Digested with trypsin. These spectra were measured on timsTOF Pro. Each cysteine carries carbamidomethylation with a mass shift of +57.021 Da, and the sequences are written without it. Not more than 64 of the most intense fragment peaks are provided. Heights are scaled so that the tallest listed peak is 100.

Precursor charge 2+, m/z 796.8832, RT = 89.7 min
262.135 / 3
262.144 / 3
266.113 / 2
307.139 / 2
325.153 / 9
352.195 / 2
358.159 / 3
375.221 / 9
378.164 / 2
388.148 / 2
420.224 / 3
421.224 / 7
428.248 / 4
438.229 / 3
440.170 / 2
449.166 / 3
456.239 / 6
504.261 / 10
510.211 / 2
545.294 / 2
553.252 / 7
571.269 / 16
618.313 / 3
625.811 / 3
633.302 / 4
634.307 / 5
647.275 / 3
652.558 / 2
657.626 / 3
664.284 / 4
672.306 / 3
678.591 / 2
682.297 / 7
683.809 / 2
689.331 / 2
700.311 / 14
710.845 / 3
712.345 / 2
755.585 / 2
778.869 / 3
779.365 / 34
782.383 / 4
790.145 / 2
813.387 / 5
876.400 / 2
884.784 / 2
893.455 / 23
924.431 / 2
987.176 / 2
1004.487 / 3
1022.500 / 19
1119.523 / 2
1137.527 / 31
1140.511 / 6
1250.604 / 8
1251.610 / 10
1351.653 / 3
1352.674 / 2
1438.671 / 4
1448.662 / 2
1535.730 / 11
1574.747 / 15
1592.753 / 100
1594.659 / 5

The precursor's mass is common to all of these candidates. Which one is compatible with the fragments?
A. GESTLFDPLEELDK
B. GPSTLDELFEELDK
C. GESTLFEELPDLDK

B, that is, GPSTLDELFEELDK. Matches among the b and y ions: 5 for A, 16 for B and 3 for C.

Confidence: secure
What each peak is:
  262.144 y2 +DK
  375.221 y3 +L
  504.261 y4 +E
  633.302 y5 +E
  893.455 y7 +LF
  1022.500 y8 +E
  1137.527 y9 +D
  1250.604 y10 +L
  625.811 y10^2
  1351.653 y11 +T
  1438.671 y12 +S
  1535.730 y13 +P
  456.239 b5
  571.269 b6 +D
  700.311 b7 +E
  813.387 b8 +L
  1004.487 y8-18
  1119.523 y9-18
  710.845 y12-18^2
  325.153 b4-18
  438.229 b5-18
  553.252 b6-18
  682.297 b7-18
  428.248 a5
  1592.753 precursor
  358.159 internal LDE
  1251.610 y10 13C